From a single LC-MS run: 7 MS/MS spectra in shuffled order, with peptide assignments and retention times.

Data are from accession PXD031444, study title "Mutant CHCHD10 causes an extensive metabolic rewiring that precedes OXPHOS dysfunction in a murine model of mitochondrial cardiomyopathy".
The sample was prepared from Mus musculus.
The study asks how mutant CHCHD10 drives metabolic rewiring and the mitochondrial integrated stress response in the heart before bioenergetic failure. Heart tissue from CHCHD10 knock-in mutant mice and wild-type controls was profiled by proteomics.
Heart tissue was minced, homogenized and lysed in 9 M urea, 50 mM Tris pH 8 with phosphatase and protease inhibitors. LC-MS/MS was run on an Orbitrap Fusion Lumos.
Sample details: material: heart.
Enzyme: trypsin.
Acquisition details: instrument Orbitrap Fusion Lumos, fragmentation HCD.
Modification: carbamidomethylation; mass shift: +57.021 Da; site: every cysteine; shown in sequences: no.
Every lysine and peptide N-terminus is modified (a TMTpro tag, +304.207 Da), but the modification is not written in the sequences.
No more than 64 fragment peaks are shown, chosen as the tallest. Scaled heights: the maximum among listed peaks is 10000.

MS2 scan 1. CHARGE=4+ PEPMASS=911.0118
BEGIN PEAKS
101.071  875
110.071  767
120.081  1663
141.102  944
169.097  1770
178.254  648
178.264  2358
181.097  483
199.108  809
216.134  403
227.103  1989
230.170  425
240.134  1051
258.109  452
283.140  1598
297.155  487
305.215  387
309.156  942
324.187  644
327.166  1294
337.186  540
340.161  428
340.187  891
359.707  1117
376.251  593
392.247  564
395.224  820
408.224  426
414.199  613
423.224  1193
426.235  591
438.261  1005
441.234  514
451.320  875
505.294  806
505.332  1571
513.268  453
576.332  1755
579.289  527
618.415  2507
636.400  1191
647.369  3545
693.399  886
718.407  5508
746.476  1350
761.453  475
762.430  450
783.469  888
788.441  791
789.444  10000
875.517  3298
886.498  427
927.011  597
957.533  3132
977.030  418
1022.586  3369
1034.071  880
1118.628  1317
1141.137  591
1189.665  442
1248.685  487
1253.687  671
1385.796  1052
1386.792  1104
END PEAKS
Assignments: 451.320 = y1; 636.400 = y3; 783.469 = y4; 1118.628 = y7; 1189.665 = y8; 1385.796 = y10; 693.399 = y10²⁺; 977.030 = y15²⁺; 392.247 = b1; 505.332 = b2; 618.415 = b3; 746.476 = b4; 875.517 = b5; 1022.586 = b6; 1248.685 = b8; 1253.687 = b20-NH3²⁺; 340.187 = internal PEI; 441.234 = internal PEIT; 101.071 = imm Q; 110.071 = imm H; 120.081 = imm F; 305.215 = tag ion; 1386.792 = y10+i
Peptide: SIIQEFPEITILTTEVHPVAPTHFGQK
Est. probability: 99%
RT: 107.0 min

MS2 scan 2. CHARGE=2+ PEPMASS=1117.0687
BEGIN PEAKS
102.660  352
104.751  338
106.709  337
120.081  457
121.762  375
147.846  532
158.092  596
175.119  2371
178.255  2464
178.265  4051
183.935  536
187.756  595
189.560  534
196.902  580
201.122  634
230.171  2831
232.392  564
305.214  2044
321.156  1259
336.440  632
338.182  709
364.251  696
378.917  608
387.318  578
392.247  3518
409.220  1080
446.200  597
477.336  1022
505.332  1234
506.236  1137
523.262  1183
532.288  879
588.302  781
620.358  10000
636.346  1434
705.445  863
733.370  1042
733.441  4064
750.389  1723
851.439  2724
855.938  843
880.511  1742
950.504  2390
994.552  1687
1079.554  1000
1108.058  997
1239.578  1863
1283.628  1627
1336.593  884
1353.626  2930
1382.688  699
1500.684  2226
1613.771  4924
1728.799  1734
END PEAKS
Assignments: 175.119 = y1; 338.182 = y2; 409.220 = y3; 523.262 = y4; 636.346 = y5; 750.389 = y6; 851.439 = y7; 950.504 = y8; 1079.554 = y9; 1239.578 = y10; 1353.626 = y11; 1500.684 = y12; 1613.771 = y13; 1728.799 = y14; 392.247 = b1; 505.332 = b2; 620.358 = b3; 733.441 = b4; 880.511 = b5; 994.552 = b6; 1283.628 = b8; 1382.688 = b9; 158.092 = y1-NH3; 321.156 = y2-NH3; 506.236 = y4-NH3; 733.370 = y6-NH3; 1336.593 = y11-NH3; 364.251 = a1; 477.336 = a2; 705.445 = a4; 1108.058 = prec-H2O²⁺; 201.122 = internal VT; 120.081 = imm F; 305.214 = tag ion
Peptide: SLDLFNCEVTNLNAYR
Est. probability: 99%
RT: 87.5 min

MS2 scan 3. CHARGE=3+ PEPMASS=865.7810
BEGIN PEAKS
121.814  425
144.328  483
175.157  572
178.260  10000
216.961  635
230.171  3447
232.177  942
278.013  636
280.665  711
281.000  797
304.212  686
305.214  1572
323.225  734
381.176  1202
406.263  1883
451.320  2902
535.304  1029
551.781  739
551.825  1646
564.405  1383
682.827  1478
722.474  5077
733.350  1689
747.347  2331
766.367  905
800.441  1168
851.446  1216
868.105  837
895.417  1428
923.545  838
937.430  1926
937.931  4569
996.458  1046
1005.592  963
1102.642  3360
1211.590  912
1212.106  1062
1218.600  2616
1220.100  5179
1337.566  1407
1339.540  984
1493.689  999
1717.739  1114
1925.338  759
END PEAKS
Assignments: 451.320 = y1; 564.405 = y2; 722.474 = y4; 1005.592 = y7; 1102.642 = y8; 551.825 = y8²⁺; 800.441 = y12²⁺; 406.263 = b1; 535.304 = b2; 766.367 = b4; 895.417 = b5; 996.458 = b6; 682.827 = b9²⁺; 1493.689 = b10; 747.347 = b10²⁺; 937.430 = b14²⁺; 381.176 = internal PPAD; 305.214 = tag ion
Peptide: TECAETPRDEPPADGTLK
Est. probability: 99%
RT: 32.5 min

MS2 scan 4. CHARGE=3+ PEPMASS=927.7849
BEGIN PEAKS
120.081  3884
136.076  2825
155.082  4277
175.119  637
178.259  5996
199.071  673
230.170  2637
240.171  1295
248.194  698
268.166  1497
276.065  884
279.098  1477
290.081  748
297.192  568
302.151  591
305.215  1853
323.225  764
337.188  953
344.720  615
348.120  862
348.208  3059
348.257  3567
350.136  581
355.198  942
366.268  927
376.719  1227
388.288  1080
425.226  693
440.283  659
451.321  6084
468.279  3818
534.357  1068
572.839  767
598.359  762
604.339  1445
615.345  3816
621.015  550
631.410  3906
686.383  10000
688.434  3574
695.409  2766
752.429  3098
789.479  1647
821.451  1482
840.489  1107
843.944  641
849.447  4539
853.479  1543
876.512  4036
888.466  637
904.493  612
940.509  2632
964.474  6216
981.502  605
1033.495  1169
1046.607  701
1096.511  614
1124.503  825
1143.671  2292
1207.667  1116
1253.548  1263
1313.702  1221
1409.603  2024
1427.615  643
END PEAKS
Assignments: 451.321 = y1; 598.359 = y2; 695.409 = y3; 348.208 = y3²⁺; 752.429 = y4; 376.719 = y4²⁺; 853.479 = y5; 940.509 = y6; 1207.667 = y9; 604.339 = y9²⁺; 468.279 = b1; 615.345 = b2; 686.383 = b3; 849.447 = b4; 964.474 = b5; 1124.503 = b6; 1253.548 = b7; 1427.615 = b9; 534.357 = y2-CH4SO; 631.410 = y3-CH4SO; 688.434 = y4-CH4SO; 344.720 = y4-CH4SO²⁺; 789.479 = y5-CH4SO; 876.512 = y6-CH4SO; 1143.671 = y9-CH4SO; 1409.603 = b9-H2O; 440.283 = a1; 821.451 = a4; 1096.511 = a6; 155.082 = internal PG; 268.166 = internal PGI; 276.065 = internal DC; 279.098 = internal YD; 290.081 = internal CE; 302.151 = internal FPG; 350.136 = internal AYD; 355.198 = internal PGIS; 120.081 = imm F; 136.076 = imm Y; 305.215 = tag ion
Peptide: YFAYDCESSFPGISTGPM[+15.9949]K
Est. probability: 99%
RT: 77.9 min

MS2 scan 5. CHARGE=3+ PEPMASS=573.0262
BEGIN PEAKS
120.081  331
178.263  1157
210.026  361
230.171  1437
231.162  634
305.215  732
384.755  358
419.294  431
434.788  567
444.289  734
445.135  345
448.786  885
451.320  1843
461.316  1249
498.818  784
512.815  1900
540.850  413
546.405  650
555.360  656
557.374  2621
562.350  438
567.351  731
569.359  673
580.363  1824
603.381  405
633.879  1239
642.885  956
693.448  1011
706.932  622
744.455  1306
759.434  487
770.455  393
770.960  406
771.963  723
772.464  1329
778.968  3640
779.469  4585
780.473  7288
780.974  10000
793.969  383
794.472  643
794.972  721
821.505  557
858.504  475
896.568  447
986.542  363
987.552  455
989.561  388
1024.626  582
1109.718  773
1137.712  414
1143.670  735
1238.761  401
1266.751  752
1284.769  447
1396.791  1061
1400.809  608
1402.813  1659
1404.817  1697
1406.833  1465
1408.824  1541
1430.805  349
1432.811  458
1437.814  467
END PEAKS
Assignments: 451.320 = y1; 580.363 = y2; 693.448 = y3; 821.505 = y4; 1143.670 = y7; 461.316 = b1; 231.162 = b1²⁺; 384.755 = b4²⁺; 896.568 = b5; 448.786 = b5²⁺; 1024.626 = b6; 512.815 = b6²⁺; 1137.712 = b7; 569.359 = b7²⁺; 1266.751 = b8; 633.879 = b8²⁺; 562.350 = y2-H2O; 557.374 = b2-NH3; 546.405 = a2; 1109.718 = a7; 1238.761 = a8; 567.351 = prec-NH3³⁺; 305.215 = tag ion
Peptide: RLPPQQIEK
Est. probability: 99%
RT: 34.0 min

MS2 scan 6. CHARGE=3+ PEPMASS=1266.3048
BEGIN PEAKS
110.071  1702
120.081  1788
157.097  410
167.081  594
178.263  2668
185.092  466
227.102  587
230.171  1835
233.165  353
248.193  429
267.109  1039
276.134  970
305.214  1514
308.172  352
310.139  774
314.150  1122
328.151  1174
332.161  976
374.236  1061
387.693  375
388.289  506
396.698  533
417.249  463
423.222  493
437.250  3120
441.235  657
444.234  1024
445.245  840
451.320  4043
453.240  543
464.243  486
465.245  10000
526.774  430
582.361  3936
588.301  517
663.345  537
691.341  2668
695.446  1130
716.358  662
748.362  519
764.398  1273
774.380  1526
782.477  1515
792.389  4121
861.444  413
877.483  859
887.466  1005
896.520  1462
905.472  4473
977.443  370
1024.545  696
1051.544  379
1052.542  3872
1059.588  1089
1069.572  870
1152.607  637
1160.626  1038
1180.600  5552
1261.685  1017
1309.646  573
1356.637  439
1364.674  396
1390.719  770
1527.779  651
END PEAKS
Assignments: 451.320 = y1; 582.361 = y2; 695.446 = y3; 782.477 = y4; 896.520 = y5; 1059.588 = y6; 1160.626 = y7; 1261.685 = y8; 1390.719 = y9; 1527.779 = y10; 764.398 = y10²⁺; 465.245 = b1; 691.341 = b3; 792.389 = b4; 905.472 = b5; 1052.542 = b6; 1180.600 = b7; 1364.674 = b9; 774.380 = b4-H2O; 887.466 = b5-H2O; 437.250 = a1; 663.345 = a3; 877.483 = a5; 1024.545 = a6; 1152.607 = a7; 157.097 = internal PS-CO; 167.081 = internal PS-H2O; 185.092 = internal PS; 227.102 = internal PE; 267.109 = internal HE; 276.134 = internal FQ; 308.172 = internal GIH; 310.139 = internal PET-H2O; 314.150 = internal PSF-H2O; 328.151 = internal PET; 332.161 = internal PSF; 441.235 = internal PETL; 445.245 = internal PSFI; 588.301 = internal PETLF; 716.358 = internal PETLFQ; 110.071 = imm H; 120.081 = imm F; 305.214 = tag ion
Peptide: CPETLFQPSFIGMESAGIHETTYNSIMK
Est. probability: 99%
RT: 96.6 min

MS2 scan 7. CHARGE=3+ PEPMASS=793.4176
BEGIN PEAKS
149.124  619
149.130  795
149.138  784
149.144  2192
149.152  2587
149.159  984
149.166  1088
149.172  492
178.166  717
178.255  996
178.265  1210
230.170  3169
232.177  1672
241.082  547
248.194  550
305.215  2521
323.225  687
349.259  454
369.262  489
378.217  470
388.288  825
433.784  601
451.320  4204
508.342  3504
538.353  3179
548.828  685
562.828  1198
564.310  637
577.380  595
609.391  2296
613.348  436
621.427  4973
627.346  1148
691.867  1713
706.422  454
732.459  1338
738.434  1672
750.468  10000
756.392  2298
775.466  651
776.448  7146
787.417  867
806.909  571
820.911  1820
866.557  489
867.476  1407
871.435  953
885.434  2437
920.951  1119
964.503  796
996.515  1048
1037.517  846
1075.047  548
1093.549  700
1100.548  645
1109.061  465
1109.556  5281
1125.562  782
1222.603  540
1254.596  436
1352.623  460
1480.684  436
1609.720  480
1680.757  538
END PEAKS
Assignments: 451.320 = y1; 538.353 = y2; 609.391 = y3; 738.434 = y4; 867.476 = y5; 996.515 = y6; 1125.562 = y7; 1254.596 = y8; 369.262 = b1²⁺; 866.557 = b2; 433.784 = b2²⁺; 562.828 = b4²⁺; 627.346 = b5²⁺; 691.867 = b6²⁺; 756.392 = b7²⁺; 820.911 = b8²⁺; 885.434 = b9²⁺; 920.951 = b10²⁺; 787.417 = prec-H2O³⁺; 305.215 = tag ion
Peptide: KEEEEEEEEASK
Est. probability: 99%
RT: 24.9 min